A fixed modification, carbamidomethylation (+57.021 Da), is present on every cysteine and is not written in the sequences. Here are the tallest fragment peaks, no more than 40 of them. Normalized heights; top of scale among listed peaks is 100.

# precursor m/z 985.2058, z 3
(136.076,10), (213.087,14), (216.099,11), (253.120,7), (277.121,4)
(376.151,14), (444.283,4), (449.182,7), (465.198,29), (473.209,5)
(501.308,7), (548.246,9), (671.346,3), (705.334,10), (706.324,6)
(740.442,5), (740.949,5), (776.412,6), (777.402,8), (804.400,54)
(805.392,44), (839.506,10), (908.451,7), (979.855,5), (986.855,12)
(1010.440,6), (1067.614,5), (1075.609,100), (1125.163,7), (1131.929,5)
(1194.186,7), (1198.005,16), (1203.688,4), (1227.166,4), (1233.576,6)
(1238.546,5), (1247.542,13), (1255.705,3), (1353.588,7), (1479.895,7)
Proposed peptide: (pyro)-QKQAEHVPPYDVVPSMRPVVLVGPSLK, probability 60% / anything else, probability 40%
Precursor neutral mass: 2952.596 Da
Assignments: 444.283 [y4]; 501.308 [y5]; 1479.895 [y14]; 740.442 [y14(2+)]; 839.506 [y16(2+)]; 1075.609 [y20(2+)]; 705.334 [b6]; 804.400 [b7]; 1227.166 [b22(2+)]; 777.402 [b14-H2O(2+)]; 776.412 [a7]; 376.151 [int PYD]; 671.346 [int PPYDVV]; 136.076 [imm(Y)]; 740.949 [y14(2+) M+1]

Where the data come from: Organism(s): Homo sapiens. The protease used was trypsin. The peptide ions were fragmented by HCD.